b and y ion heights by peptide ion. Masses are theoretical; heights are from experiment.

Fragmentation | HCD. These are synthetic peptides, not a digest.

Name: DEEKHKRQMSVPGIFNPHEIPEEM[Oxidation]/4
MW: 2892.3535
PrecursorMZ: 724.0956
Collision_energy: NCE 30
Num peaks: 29
166.053 89 y1+
245.077 3 b2+
295.096 16 y2+
374.119 3 b3+
502.214 3 b4+
521.191 30 y4+
591.788 4 b9++
632.984 8 b16+++
635.304 8 b10++
665.335 2 b17+++
684.838 54 b11++
711.022 19 b18+++
733.364 4 b12++
754.036 100 b19+++
761.875 11 b13++
767.368 5 b6+
791.730 54 b20+++
798.056 19 y20+++
818.417 19 b14++
824.081 4 b21+++
867.096 19 b22+++
891.951 9 b15++
910.110 17 b23+++
948.973 22 b16++
997.499 3 b17++
1066.029 3 b18++
1130.550 10 b19++
1187.092 11 b20++
1368.669 8 b11+

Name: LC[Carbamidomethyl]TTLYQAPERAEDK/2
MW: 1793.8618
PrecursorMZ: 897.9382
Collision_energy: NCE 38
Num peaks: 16
147.113 14 y1+
262.140 16 y2+
274.122 92 b2+
375.170 21 b3+
391.182 3 y3+
476.217 16 b4+
589.301 3 b5+
618.321 28 y5+
844.416 92 y7+
880.423 5 b7+
915.453 93 y8+
1043.512 60 y9+
1206.575 100 y10+
1319.659 33 y11+
1420.707 14 y12+
1521.754 17 y13+

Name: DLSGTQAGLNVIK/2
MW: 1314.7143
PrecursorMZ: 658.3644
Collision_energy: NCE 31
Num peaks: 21
147.113 50 y1+
229.118 99 b2+
260.197 38 y2+
316.150 25 b3+
359.265 10 y3+
373.172 8 b4+
421.758 8 y8++
472.282 9 y9++
473.308 26 y4+
474.219 12 b5+
544.309 8 y11++
586.392 8 y5+
643.414 80 y6+
673.315 10 b7+
714.451 100 y7+
730.337 3 b8+
842.509 50 y8+
943.557 27 y9+
1000.579 54 y10+
1056.532 6 b11+
1087.611 79 y11+

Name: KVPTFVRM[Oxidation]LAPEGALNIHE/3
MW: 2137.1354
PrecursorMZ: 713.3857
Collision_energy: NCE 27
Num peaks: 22
148.060 7 y1+
228.171 20 b2+
285.119 18 y2+
398.203 2 y3+
490.246 17 y9++
512.246 3 y4+
525.764 1 y10++
580.336 9 b10++
625.330 3 y5+
733.875 2 y13++
753.389 6 y7+
757.413 5 b14++
783.409 2 y14++
856.943 8 y15++
870.977 4 b16++
907.467 7 y16++
927.519 4 b17++
955.993 100 y17++
979.484 21 y9+
1005.527 8 y18++
1050.521 2 y10+
1159.666 3 b10+

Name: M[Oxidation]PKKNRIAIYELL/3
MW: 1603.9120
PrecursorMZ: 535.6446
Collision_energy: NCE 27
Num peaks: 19
132.102 36 y1+
245.095 1 b2+
245.186 14 y2+
251.146 1 b4++
373.190 1 b3+
374.229 1 y3+
386.218 1 b6++
442.760 1 b7++
478.279 2 b8++
501.285 1 b4+
534.821 7 b9++
537.292 1 y4+
616.353 12 b10++
650.376 1 y5+
680.874 100 b11++
737.416 57 b12++
955.551 1 b8+
1068.635 1 b9+
1360.741 1 b11+

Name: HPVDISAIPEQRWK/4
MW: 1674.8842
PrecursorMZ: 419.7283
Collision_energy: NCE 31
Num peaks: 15
147.113 15 y1+
235.119 14 b2+
334.187 4 b3+
373.701 1 y5++
422.227 100 y6++
449.214 35 b4+
478.769 10 y7++
514.288 3 y8++
557.804 5 y9++
562.298 14 b5+
617.352 15 y4+
649.330 1 b6+
720.367 7 b7+
746.394 14 y5+
843.447 42 y6+

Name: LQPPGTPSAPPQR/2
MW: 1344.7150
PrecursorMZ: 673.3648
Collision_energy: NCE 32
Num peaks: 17
175.119 1 y1+
242.150 6 b2+
339.203 1 b3+
376.706 2 y7++
400.230 1 y3+
427.230 1 y8++
497.283 3 y4+
504.267 5 y10++
552.793 100 y11++
568.320 1 y5+
594.325 1 b6+
655.352 1 y6+
752.405 9 y7+
853.453 1 y8+
910.474 3 y9+
1007.527 5 y10+
1104.580 13 y11+

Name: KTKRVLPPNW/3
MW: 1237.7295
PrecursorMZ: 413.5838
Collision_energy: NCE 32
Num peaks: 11
205.097 65 y1+
230.150 3 b2+
319.140 5 y2+
363.753 18 b6++
412.279 100 b7++
460.806 53 b8++
514.346 5 b4+
517.827 52 b9++
613.414 7 b5+
726.498 68 b6+
823.551 13 b7+

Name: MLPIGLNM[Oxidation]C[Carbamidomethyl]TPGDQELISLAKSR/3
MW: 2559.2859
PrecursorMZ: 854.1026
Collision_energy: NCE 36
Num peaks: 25
175.119 17 y1+
245.132 19 b2+
262.151 12 y2+
287.687 2 y5++
331.203 10 y6++
342.185 8 b3+
387.745 3 y7++
390.246 14 y3+
461.283 33 y4+
512.290 3 b5+
574.367 25 y5+
661.399 100 y6+
707.388 30 y13++
757.912 6 y14++
774.483 60 y7+
887.567 39 y8+
968.467 3 y17++
1016.610 20 y9+
1144.668 23 y10+
1158.588 5 y21++
1259.695 6 y11+
1316.717 8 y12+
1413.770 62 y13+
1514.817 6 y14+
1674.848 4 y15+

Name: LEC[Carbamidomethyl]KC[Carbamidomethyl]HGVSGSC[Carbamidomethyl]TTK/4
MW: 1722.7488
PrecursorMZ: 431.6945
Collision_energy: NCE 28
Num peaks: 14
147.113 60 y1+
243.134 63 b2+
248.160 43 y2+
255.123 21 y4++
349.208 100 y3+
405.846 15 b11+++
443.189 29 b7++
492.723 21 b8++
509.239 86 y4+
536.239 39 b9++
537.562 15 y14+++
564.750 70 b10++
596.271 25 y5+
608.266 38 b11++

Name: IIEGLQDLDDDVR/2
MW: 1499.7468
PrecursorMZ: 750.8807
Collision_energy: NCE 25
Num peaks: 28
175.119 11 y1+
227.175 90 b2+
274.187 44 y2+
356.218 25 b3+
389.214 9 y3+
413.239 46 b4+
488.223 7 y8++
504.241 15 y4+
526.324 21 b5+
544.765 6 y9++
573.275 3 y10++
619.268 41 y5+
637.797 66 y11++
654.382 12 b6+
694.339 24 y12++
732.352 30 y6+
769.409 10 b7+
847.379 76 y7+
882.493 4 b8+
975.438 87 y8+
997.520 2 b9+
1088.522 18 y9+
1112.547 1 b10+
1145.543 81 y10+
1227.574 6 b11+
1274.586 100 y11+
1326.642 1 b12+
1387.670 4 y12+

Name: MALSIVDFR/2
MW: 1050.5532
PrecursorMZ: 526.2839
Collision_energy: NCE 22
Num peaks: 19
175.119 2 y1+
203.085 96 b2+
316.169 44 b3+
322.187 30 y2+
325.187 3 y5++
368.703 1 y6++
403.201 21 b4+
425.245 36 y7++
437.214 18 y3+
460.764 3 y8++
516.285 10 b5+
536.283 69 y4+
615.353 3 b6+
649.367 41 y5+
730.380 4 b7+
736.399 100 y6+
849.483 71 y7+
877.449 1 b8+
920.520 24 y8+

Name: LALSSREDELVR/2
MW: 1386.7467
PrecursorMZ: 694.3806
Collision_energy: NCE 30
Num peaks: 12
175.119 94 y1+
185.128 28 b2+
387.271 31 y3+
516.314 93 y4+
631.341 21 y5+
637.839 8 y11++
757.420 8 b7+
760.384 9 y6+
872.447 100 b8+
1001.490 56 b9+
1114.574 34 b10+
1213.642 60 b11+

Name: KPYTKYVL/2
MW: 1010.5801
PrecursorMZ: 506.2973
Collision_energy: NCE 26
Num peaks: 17
132.102 14 y1+
226.155 13 b2+
231.170 25 y2+
389.218 7 b3+
391.216 8 b6++
393.723 2 y6++
394.234 2 y3+
440.750 100 b7++
442.250 45 y7++
490.266 20 b4+
522.329 5 y4+
618.361 23 b5+
623.376 10 y5+
781.424 24 b6+
786.440 20 y6+
880.493 15 b7+
883.492 86 y7+